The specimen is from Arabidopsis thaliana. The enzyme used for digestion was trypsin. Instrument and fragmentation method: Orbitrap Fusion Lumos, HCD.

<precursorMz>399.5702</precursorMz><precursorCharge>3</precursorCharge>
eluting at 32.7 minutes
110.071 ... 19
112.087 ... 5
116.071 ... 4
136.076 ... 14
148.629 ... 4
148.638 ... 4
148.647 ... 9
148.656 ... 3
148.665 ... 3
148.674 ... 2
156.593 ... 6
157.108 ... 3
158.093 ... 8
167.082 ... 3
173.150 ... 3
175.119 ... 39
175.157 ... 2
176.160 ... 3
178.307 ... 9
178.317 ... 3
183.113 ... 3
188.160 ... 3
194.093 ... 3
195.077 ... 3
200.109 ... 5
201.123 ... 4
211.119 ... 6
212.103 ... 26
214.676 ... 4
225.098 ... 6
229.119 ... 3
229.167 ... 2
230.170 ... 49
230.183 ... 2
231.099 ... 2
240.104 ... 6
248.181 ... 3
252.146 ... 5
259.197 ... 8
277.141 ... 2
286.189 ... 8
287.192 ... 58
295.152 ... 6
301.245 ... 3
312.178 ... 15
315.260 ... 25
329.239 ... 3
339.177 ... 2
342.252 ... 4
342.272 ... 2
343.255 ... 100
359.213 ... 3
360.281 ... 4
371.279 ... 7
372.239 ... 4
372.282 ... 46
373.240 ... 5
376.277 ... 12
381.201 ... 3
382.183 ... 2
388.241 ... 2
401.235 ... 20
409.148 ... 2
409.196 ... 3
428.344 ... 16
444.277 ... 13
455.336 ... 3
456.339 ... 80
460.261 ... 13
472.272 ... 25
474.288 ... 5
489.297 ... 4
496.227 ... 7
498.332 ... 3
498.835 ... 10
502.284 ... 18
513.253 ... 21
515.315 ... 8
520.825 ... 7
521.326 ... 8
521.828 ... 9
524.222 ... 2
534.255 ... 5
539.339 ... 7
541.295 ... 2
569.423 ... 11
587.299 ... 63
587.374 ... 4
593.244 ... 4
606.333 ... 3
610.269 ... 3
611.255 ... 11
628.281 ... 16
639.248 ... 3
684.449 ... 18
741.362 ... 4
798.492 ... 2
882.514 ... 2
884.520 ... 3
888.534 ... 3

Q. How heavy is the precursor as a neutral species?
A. The neutral mass is 1195.689 Da, from (m/z − 1.00728) × 3.

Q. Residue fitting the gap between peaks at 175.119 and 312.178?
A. The residue mass of histidine (H) is 137.059, which matches the gap of 137.059.

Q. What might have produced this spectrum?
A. {"(+229.16)-LILN(+0.98)NSHR": 0.99}

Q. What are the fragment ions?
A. 110.07: H immonium; 112.09: R-NH3 immonium; 156.59: y2++; 157.11: y1-H2O; 158.09: y1-NH3; 175.12: y1; 200.11: y3++; 230.17: tag ion; 295.15: y2-NH3; 312.18: y2; 315.26: a1; 343.26: b1; 381.20: y3-H2O; 382.18: y3-NH3; 428.34: a2; 456.34: b2; 496.23: y4-NH3; 513.25: y4; 569.42: b3; 610.27: y5-H2O; 611.26: y5-NH3; 628.28: y5; 684.45: b4; 741.36: y6; 798.49: b5

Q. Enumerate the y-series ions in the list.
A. y1, y2, y3, y4, y5 and y6.